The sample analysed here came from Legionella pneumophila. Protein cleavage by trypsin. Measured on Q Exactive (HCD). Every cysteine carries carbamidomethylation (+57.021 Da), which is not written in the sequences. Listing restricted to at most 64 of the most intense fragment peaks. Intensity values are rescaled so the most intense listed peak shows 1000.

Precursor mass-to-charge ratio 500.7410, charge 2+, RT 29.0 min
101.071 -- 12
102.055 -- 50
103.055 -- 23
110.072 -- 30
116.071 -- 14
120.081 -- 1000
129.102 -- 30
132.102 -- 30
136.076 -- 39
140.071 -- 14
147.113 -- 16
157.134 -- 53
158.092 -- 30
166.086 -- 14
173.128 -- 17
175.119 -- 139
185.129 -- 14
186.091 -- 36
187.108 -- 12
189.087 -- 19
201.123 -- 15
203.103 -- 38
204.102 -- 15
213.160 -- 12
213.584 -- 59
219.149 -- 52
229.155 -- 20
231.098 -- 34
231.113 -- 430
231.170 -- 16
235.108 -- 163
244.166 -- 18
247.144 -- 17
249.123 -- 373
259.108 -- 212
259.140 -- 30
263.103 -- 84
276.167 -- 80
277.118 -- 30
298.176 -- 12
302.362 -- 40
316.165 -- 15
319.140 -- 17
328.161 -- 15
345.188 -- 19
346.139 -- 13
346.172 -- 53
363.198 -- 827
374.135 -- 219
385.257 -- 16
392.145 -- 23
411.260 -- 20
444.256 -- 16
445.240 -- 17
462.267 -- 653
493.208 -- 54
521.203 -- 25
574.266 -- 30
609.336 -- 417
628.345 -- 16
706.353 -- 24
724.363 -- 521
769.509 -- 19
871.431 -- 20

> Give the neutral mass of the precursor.
In daltons, 999.467, from (m/z − 1.00728) × 2.

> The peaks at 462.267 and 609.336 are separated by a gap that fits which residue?
The gap comes to 147.069. The residue that fits is phenylalanine (F), residue mass 147.068.

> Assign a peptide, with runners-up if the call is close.
1. EFDFVSTR [firm, 99%]

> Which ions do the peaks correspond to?
* 102.055 = a1
* 120.081 = immonium F
* 158.092 = y1-NH3
* 175.119 = y1
* 187.108 = int VS
* 189.087 = int ST
* 219.149 = int FV-CO
* 235.108 = int FD-CO
* 247.144 = int FV
* 249.123 = a2
* 259.108 = b2-H2O
* 259.140 = y2-NH3
* 263.103 = int FD
* 276.167 = y2
* 277.118 = b2
* 345.188 = y3-H2O
* 346.172 = y3-NH3
* 363.198 = y3
* 374.135 = b3-H2O
* 392.145 = b3
* 444.256 = y4-H2O
* 445.240 = y4-NH3
* 462.267 = y4
* 521.203 = b4-H2O
* 609.336 = y5
* 706.353 = y6-H2O
* 724.363 = y6
* 871.431 = y7

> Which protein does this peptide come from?
Uncharacterized protein (C3928_04570, A0A2S6F1K2), residues 79 to 86.

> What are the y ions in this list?
y1, y2, y3, y4, y5, y6 and y7.

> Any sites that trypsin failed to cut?
No missed sites.

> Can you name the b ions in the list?
b2 and b3.